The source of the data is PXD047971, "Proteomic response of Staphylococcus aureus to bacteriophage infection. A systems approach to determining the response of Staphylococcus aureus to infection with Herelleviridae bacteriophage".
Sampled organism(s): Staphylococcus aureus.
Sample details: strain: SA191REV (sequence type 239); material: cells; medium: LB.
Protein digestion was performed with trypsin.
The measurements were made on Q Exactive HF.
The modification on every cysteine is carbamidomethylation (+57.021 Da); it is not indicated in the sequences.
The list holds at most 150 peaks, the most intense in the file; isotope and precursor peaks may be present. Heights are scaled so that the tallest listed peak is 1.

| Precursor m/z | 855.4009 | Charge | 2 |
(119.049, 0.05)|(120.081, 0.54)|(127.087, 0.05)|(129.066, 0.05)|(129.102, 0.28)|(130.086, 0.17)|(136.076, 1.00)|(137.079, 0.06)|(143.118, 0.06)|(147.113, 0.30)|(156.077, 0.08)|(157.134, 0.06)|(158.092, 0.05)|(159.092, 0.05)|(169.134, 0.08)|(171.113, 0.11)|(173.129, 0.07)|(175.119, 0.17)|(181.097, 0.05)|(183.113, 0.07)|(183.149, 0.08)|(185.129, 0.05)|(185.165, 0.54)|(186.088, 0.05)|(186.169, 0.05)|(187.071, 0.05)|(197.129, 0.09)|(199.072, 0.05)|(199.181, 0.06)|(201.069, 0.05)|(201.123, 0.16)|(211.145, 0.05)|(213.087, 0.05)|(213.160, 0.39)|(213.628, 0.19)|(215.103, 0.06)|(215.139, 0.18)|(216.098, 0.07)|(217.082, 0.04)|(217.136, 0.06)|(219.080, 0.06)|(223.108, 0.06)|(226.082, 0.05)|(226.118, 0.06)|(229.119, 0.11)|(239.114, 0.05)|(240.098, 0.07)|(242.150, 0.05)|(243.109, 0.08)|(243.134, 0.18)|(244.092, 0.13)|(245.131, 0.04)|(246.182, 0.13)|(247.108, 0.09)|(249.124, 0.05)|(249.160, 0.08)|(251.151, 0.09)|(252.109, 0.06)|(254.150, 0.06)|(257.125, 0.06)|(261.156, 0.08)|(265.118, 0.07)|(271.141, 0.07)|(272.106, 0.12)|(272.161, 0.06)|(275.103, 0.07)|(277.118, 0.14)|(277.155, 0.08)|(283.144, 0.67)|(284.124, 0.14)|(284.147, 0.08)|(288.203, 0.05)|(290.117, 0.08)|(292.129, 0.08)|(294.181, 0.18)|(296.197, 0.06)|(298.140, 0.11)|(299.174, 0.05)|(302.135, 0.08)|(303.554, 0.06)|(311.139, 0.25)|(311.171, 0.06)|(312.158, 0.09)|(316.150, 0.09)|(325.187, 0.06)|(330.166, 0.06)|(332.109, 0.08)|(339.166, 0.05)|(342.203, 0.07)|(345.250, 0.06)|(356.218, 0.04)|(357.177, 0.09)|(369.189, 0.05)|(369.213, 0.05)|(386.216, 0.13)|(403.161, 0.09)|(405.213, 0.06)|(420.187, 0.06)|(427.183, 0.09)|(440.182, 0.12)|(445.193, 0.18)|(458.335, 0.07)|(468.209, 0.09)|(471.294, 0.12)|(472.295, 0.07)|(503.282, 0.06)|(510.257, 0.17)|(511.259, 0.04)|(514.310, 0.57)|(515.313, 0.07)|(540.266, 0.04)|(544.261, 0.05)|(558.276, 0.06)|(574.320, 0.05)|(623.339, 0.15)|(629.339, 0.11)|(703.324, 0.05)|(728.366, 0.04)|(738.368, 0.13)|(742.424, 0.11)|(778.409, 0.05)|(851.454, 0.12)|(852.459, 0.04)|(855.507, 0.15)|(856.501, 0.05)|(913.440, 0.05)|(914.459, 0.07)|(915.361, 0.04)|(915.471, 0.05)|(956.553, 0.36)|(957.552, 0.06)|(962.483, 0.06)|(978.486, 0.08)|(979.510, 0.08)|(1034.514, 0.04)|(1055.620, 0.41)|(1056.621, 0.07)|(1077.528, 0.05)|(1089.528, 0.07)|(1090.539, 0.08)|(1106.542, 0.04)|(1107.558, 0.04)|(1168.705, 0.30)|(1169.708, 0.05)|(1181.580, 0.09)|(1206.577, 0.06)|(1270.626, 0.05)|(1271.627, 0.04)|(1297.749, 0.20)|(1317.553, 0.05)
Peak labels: 120.081 is imm. F | 129.102 is y1-H2O+ | 130.086 is y1-NH3+ | 136.076 is imm. Y | 137.079 is imm. Y iso1 | 147.113 is y1+ | 277.155 is y2-NH3+ | 283.144 is a2+ | 284.147 is a2+ iso1 | 294.181 is y2+ | 298.140 is internal DLS-H2O | 311.139 is b2+ | 312.158 is internal LSE-H2O | 316.150 is internal DLS | 330.166 is internal LSE | 342.203 is internal IDL | 357.177 is internal QID | 405.213 is y3-H2O+ | 420.187 is internal YQQ | 440.182 is b3+ | 445.193 is internal DLSE | 510.257 is y4+ | 511.259 is y4+ iso1 | 623.339 is y5+ | 738.368 is y6+ | 851.454 is y7+ | 852.459 is y7+ iso1 | 962.483 is y8-NH3+ | 979.510 is y8+ | 1090.539 is y9-NH3+ | 1270.626 is y10+ | 1271.627 is y10+ iso1
Possible peptides:
1) YFEYQQIDLSEFK [90%]
Mods: none
Formula: C81H112N16O25
Calculated monoisotopic mass: 1708.7985 Da
Mass error: -6.6 ppm
Share of listed intensity explained: 34%
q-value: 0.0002
Neutral mass: 1708.787 Da
Order taken from the database: Y1-F2, Y4-Q5, S10-E11